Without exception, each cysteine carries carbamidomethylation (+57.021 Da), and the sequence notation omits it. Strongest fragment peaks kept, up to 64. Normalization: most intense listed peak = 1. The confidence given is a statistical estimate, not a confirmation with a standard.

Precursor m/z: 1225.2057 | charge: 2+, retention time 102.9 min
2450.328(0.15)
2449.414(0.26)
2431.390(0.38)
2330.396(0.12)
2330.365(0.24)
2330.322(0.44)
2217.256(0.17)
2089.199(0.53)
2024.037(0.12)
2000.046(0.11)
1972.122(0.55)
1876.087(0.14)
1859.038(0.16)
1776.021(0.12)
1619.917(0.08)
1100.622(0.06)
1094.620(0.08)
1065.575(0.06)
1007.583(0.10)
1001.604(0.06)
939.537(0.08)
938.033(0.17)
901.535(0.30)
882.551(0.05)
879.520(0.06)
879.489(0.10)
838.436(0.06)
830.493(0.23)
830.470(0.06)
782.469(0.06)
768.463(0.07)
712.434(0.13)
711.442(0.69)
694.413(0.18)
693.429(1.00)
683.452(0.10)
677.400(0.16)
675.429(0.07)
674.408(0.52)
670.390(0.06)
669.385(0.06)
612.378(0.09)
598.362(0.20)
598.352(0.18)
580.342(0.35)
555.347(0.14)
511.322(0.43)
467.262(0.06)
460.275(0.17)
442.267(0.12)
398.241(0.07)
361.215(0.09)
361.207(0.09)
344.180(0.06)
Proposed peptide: IVNAISLPAQSAGNLVAGVTIVQLT
Estimated confidence: very high
Also possible: none
Calculated mass: 2448.3952 Da
Mass error: +0.7 ppm
Intensity explained: 67%
Cleavages seen: 14 of 24
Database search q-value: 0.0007
From protein: Virion protein (A0A6M4B7P5)
Observed mass: 2448.397 Da
Peptide ends: one end was not made by the enzyme
What each peak is: 344.180 (y3-NH3) | 361.207 (y3) | 398.241 (b4) | 442.267 (y4-H2O) | 460.275 (y4) | 511.322 (b5) | 555.347 (y5-H2O) | 580.342 (b6-H2O) | 598.352 (b6) | 674.408 (y6) | 693.429 (b7-H2O) | 694.413 (b7-NH3) | 711.442 (b7) | 830.493 (y8) | 879.520 (b9) | 901.535 (y9) | 1007.583 (b10) | 1094.620 (b11) | 1619.917 (b17) | 1776.021 (b19) | 1859.038 (b20-H2O) | 1972.122 (b21-H2O) | 2089.199 (b22) | 2217.256 (b23) | 2330.365 (b24) | 2449.414 (prec)

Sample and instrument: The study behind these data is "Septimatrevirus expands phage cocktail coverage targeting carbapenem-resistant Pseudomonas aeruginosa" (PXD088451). Proteins were proteolysed with trypsin. Instrument for these spectra: timsTOF HT.